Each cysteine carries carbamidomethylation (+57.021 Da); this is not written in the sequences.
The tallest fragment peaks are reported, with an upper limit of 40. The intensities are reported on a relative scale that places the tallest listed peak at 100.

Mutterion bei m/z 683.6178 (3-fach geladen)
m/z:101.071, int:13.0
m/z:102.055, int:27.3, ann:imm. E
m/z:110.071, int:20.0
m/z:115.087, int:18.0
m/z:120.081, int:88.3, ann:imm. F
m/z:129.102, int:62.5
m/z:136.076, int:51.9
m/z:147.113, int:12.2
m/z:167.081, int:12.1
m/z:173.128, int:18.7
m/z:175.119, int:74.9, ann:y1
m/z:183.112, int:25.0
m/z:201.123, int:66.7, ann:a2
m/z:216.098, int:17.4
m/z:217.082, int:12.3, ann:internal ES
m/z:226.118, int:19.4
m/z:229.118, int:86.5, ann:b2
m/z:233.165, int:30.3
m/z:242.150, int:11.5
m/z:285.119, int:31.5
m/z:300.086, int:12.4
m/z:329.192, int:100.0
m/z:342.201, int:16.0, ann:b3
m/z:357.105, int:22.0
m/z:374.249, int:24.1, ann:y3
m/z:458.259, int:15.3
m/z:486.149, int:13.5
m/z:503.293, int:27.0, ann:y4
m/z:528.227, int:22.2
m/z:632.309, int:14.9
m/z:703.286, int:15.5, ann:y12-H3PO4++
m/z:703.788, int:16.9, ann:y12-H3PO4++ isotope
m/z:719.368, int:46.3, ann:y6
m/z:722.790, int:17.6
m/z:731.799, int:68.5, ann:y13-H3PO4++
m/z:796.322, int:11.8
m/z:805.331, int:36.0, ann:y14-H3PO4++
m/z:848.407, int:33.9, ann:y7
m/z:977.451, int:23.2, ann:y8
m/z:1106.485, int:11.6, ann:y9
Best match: IDLFGS(+79.97)DDEEESEEAKR (very strong)
Matched intensity: 54% | Cleavages seen: 9 of 16 | Residues whose order the peaks leave open: I1-D2, F4-D8, S12-E13, A15-K16

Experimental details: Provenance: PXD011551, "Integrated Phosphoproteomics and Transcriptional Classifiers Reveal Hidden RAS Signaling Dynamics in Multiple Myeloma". Organism: Homo sapiens. Proteolytic enzyme: trypsin. Precursors were fragmented using HCD; instrument: Q Exactive Plus.